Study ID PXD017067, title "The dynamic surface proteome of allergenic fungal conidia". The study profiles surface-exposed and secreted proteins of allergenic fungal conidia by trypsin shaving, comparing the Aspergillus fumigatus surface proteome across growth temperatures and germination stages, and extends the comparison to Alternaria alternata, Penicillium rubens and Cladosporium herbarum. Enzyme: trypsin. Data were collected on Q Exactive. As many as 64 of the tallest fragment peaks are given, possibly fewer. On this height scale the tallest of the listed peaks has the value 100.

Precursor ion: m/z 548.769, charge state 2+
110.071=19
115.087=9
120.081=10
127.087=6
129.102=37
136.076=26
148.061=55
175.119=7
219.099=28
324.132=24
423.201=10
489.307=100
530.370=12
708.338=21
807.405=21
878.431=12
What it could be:
1) EGHVVEGVAAE (99%)
Molecular formula: C46H73N13O18
Calculated mass: 1095.5197 Da
Share of listed intensity explained: 45%
Cleavages seen: 6 of 10
From protein: 60S ribosomal protein L21, putative (AFUA_3G06960, Q4WWT1)
Position in protein: 137-147
Precursor neutral mass: 1095.523 Da
Fragment ions: y1 at 148.061; y2 at 219.099; b3 at 324.132; b4 at 423.201; b7 at 708.338; b8 at 807.405; imm H at 110.071